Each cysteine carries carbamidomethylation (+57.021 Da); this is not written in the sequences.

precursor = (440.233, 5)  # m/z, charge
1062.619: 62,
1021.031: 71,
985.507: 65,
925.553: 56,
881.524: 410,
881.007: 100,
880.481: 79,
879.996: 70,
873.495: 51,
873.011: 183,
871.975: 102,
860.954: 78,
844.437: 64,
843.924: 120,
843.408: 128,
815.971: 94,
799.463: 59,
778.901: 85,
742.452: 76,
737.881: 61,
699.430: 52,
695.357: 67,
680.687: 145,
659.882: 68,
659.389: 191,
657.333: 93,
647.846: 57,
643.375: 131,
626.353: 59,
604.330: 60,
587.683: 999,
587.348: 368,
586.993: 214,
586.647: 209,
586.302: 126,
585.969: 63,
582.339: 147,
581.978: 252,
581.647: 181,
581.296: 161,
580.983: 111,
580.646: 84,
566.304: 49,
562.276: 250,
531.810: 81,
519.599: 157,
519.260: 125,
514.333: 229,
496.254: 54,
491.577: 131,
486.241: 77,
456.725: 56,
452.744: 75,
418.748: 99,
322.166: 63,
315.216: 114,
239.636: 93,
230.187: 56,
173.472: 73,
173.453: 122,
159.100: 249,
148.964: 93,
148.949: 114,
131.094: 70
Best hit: VIAVNEVGSSHPSLPSERYR (0.99)
Molecular formula: C95H153N29O31; Monoisotopic mass: 2196.1287 Da; Share of listed intensity explained: 25%; Protein: Neurofascin (Nfasc, Q810U3); Position in protein: 702-721; Precursor neutral mass: 2196.129 Da
Fragment ions: z1 +R 159.100, z2 +Y 322.166, z3++ +R 239.636, z7++ 452.744, z8++ +S 496.254, z13+++ 486.241, z14+++ +V 519.260, z15+++ +E 562.276, c2 +VI 230.187, c5 +AVN 514.333, c6 +E 643.375, c7 +V 742.452, c8 +G 799.463, c12++ 604.330, c13++ +S 647.846, c17++ 860.954, c19+++ +RY 680.687, z14+++ isotope 519.599

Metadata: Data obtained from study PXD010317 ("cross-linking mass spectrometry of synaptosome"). Origin (species): Mus musculus. Cross-linking mass spectrometry with the MS-cleavable cross-linker DSSO was used to map protein-protein interactions and complex architecture in synaptosome and microsome fractions from mouse hippocampus and cerebellum. Each preparation was fractionated by strong cation exchange and the later, higher-charged fractions were analysed by LC-MS. The sample: run type: fraction series; strain: C57BL/6; material: hippocampus; extract: synaptosome fraction; treatment: DSSO cross-linking; fraction: SCX fraction 18. The peptides result from digestion with trypsin. Mass spectrometer: LTQ Orbitrap Elite. Fragmentation method: ETD.